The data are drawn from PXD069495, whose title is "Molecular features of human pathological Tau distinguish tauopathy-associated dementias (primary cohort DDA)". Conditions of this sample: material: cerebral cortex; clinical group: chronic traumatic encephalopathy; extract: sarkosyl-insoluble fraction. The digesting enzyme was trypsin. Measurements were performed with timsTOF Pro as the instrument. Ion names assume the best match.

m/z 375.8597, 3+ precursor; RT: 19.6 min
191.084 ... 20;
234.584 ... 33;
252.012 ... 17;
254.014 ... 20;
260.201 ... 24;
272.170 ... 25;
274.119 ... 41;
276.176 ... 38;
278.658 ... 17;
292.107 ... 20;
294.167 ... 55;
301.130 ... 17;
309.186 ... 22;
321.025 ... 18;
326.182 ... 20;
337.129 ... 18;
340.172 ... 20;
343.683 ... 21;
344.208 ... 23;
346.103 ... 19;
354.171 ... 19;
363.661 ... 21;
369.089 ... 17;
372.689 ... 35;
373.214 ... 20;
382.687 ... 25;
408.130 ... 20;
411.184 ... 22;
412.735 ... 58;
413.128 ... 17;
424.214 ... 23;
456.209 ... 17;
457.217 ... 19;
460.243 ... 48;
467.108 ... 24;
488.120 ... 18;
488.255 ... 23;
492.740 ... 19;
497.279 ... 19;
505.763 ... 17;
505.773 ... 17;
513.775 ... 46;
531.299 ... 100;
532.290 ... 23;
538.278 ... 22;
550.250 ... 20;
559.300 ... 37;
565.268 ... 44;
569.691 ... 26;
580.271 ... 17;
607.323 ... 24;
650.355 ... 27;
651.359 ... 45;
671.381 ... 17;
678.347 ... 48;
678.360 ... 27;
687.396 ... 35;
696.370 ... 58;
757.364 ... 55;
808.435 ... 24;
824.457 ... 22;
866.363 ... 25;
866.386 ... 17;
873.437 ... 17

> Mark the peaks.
{"y2 +LK": 260.201, "y4 +PC(pam)": 531.299, "y5 +R": 687.396, "y5++": 344.208, "y6 +H": 824.457, "y6++": 412.735, "y7++ +W": 505.773, "b6": 866.363, "a2": 274.119, "a3": 411.184, "int. HRPC(pam)": 565.268}

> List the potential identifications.
DWHRPC(pam)LK (prob. 0.99)

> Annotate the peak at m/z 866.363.
At m/z 866.363: b6, corresponding to the first 6 residues (DWHRPC), charge 1+.

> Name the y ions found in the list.
y2, y4, y5, y6 and y7.